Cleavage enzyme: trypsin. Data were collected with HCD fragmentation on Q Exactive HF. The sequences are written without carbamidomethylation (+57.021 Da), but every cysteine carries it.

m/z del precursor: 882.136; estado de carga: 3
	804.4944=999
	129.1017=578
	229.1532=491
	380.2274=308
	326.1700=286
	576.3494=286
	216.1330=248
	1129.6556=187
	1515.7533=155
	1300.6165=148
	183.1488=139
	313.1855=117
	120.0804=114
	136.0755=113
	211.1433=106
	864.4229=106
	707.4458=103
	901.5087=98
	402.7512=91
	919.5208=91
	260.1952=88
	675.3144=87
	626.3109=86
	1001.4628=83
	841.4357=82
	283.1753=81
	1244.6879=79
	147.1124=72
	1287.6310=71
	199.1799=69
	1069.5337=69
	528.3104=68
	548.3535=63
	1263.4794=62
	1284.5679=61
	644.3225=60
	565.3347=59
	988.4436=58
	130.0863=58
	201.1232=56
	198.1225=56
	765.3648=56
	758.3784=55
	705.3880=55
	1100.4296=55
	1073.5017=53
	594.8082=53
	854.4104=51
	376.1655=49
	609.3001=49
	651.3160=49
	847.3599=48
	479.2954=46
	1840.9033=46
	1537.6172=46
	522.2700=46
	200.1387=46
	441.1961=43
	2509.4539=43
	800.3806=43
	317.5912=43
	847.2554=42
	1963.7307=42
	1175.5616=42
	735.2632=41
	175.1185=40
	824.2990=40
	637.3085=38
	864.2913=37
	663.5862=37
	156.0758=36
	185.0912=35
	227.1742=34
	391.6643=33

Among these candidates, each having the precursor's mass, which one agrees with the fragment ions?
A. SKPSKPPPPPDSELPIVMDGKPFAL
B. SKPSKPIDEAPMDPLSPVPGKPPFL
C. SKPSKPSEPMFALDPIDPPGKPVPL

Select C (SKPSKPSEPMFALDPIDPPGKPVPL).

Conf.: firm
Peak assignments: 120.08 F immonium, 185.09 int. PS, 198.12 b2-H2O, 211.14 y2-H2O, 216.13 b2, 229.15 y2, 283.18 int. PGK, 313.19 b3, 326.17 int. LDP, 376.17 int. PMF, 380.23 int. PPGK, 402.75 y8++, 441.20 int. DPID, 479.30 int. PGKPV, 528.31 b5, 565.33 y11++, 576.35 int. PPGKPV, 626.31 int. PSKPSE, 644.32 b12++, 675.31 int. PMFALD, 707.45 y7, 758.38 b14++, 804.49 y8, 841.44 b8, 901.51 y9-H2O, 919.52 y9, 1069.53 b10, 1129.66 y11, 1244.69 y12, 1287.63 b12, 1515.75 b14, 1840.90 b17